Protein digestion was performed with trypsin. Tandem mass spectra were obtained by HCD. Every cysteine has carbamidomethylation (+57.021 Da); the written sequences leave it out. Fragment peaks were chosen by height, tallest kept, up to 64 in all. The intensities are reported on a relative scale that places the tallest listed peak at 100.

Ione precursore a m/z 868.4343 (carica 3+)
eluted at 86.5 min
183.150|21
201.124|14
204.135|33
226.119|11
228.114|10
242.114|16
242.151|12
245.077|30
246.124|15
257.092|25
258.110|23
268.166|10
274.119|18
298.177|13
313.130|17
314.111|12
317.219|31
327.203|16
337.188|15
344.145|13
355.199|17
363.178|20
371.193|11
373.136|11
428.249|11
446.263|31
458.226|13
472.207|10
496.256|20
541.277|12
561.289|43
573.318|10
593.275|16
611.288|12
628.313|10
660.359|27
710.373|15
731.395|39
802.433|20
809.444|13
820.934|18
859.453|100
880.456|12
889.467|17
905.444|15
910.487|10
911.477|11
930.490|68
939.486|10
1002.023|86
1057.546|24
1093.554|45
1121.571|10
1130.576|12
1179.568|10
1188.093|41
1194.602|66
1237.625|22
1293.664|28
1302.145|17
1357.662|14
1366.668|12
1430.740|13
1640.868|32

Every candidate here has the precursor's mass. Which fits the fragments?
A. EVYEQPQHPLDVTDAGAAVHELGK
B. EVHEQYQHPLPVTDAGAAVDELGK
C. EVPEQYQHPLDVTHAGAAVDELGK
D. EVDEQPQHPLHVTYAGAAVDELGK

It is D, EVDEQPQHPLHVTYAGAAVDELGK.

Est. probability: 0.90
Identified fragments:
* 201.12 = a(2)
* 204.14 = y(2)
* 226.12 = int QP
* 242.15 = int AAV
* 245.08 = int DE
* 258.11 = int EQ
* 317.22 = y(3)
* 344.15 = b(3)
* 363.18 = int PQH
* 373.14 = int DEQ
* 428.25 = y(4)-H2O
* 446.26 = y(4)
* 472.21 = int VDEQ
* 561.29 = y(5)
* 573.32 = int PQHPL
* 660.36 = y(6)
* 710.37 = int PQHPLH
* 731.40 = y(7)
* 802.43 = y(8)
* 820.93 = y(16)(2+)
* 859.45 = y(9)
* 880.46 = y(17)-H2O(2+)
* 889.47 = y(17)(2+)
* 930.49 = y(10)
* 1002.02 = y(19)(2+)
* 1057.55 = y(20)-NH3(2+)
* 1093.55 = y(11)
* 1121.57 = y(21)-H2O(2+)
* 1130.58 = y(21)(2+)
* 1179.57 = y(22)-NH3(2+)
* 1188.09 = y(22)(2+)
* 1194.60 = y(12)
* 1237.63 = y(23)(2+)
* 1293.66 = y(13)
* 1302.15 = precursor(2+)
* 1430.74 = y(14)
* 1640.87 = y(16)